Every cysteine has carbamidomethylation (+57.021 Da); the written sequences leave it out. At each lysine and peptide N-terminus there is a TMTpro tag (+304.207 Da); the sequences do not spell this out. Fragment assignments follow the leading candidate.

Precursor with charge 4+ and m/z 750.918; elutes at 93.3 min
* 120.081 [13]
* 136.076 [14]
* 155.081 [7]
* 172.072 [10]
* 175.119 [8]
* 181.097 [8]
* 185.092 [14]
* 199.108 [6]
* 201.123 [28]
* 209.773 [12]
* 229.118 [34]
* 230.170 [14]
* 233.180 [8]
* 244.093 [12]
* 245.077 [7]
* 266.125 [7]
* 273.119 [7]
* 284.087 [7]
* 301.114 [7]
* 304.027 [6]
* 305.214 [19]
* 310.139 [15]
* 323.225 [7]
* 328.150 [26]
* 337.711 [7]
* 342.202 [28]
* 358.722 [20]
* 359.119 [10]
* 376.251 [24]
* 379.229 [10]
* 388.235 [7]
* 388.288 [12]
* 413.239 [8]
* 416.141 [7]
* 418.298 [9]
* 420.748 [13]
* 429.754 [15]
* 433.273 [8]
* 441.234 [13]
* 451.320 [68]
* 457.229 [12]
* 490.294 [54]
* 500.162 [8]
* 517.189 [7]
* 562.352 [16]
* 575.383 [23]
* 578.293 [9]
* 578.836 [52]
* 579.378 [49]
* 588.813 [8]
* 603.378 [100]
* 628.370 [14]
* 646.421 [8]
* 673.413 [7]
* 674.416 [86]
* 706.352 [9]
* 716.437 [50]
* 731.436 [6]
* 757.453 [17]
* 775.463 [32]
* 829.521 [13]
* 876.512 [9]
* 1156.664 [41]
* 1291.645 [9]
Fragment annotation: 451.320 = y1, 579.378 = y2, 716.437 = y3, 358.722 = y3++, 829.521 = y4, 1156.664 = y7, 578.836 = y7++, 628.370 = y8++, 376.251 = b1, 433.273 = b2, 490.294 = b3, 603.378 = b4, 674.416 = b5, 775.463 = b6, 876.512 = b7, 1291.645 = b11, 562.352 = y2-NH3, 757.453 = b6-H2O, 575.383 = a4, 646.421 = a5, 172.072 = internal GN, 181.097 = internal PT-H2O, 199.108 = internal PT, 201.123 = internal DI-CO, 229.118 = internal DI, 244.093 = internal NE, 245.077 = internal ED, 266.125 = internal HQ, 273.119 = internal TGN, 301.114 = internal GNE, 310.139 = internal PTE-H2O, 328.150 = internal PTE, 342.202 = internal DIL, 359.119 = internal NED, 416.141 = internal GNED, 441.234 = internal PTEI, 457.229 = internal DILD, 578.293 = internal PTEIH, 706.352 = internal PTEIHQ, 305.214 = whole tag
Assignment: AGGLATTGNEDILDIVPTEIHQK, probability 0.99
Modifications: only the fixed ones
Share of listed intensity explained: 81%
Bonds covered: 14 of 22
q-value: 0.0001
From protein: Fructose-1,6-bisphosphatase 1 (Fbp1, P19112)
Protein's organism: Rattus norvegicus
Precursor neutral mass: 2999.643 Da
Residues whose order the peaks leave open: G8-D11, I12-I15, P17-E19

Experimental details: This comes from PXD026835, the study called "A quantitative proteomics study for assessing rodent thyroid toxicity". The sample material stems from Rattus norvegicus. Tissue lysed in RIPA buffer with inhibitors; SP3 digestion with trypsin; TMTpro 16-plex labelling; two fractions; nano-LC (UltiMate 3000, NanoMate ESI) on Q Exactive HF, top-15 data-dependent acquisition. For digestion, trypsin was used. Which instrument and fragmentation? Q Exactive HF and HCD.